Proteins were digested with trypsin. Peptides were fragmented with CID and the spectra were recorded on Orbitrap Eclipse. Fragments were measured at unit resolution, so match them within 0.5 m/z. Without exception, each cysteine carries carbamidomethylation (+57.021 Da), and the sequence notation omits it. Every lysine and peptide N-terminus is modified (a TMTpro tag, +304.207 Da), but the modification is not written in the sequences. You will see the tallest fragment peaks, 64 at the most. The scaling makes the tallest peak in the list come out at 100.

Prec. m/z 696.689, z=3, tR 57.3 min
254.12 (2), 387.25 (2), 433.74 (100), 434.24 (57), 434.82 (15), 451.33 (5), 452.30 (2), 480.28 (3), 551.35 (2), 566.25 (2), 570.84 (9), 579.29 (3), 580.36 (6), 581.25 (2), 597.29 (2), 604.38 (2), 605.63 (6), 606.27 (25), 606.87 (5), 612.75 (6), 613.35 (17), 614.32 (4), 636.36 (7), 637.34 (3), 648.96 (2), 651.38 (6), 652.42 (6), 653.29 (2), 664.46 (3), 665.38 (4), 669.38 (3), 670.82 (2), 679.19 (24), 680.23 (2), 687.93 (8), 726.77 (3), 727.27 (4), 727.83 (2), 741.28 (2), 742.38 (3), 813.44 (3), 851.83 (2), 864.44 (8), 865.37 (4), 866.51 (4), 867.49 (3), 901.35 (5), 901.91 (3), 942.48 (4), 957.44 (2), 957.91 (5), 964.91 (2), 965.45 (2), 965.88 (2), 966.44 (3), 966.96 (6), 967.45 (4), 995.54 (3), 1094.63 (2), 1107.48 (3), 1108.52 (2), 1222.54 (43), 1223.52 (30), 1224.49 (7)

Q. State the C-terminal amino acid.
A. Arginine, R.

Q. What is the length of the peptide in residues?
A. 15 amino acid residues.

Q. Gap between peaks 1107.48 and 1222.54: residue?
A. Delta = 115.06; match: aspartate (D) (residue mass 115.03).

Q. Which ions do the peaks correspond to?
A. 387.25 = y3 | 613.35 = y5 | 866.51 = y7 | 433.74 = y7++ | 612.75 = y10++ | 636.36 = b3 | 864.44 = b5 | 1107.48 = b7 | 1222.54 = b8 | 957.44 = b14++ | 614.32 = y5 isotope | 637.34 = b3 isotope | 865.37 = b5 isotope | 1108.52 = b7 isotope | 1223.52 = b8 isotope

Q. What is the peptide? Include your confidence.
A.
1. SEDLDQDDPRPEVLR, 99%

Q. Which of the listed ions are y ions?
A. y3, y5, y7 and y10.

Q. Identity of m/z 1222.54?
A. At m/z 1222.54: b8, corresponding to the first 8 residues (SEDLDQDD), charge 1+.

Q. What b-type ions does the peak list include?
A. b3, b5, b7, b8 and b14.

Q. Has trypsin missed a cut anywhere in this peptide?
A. No.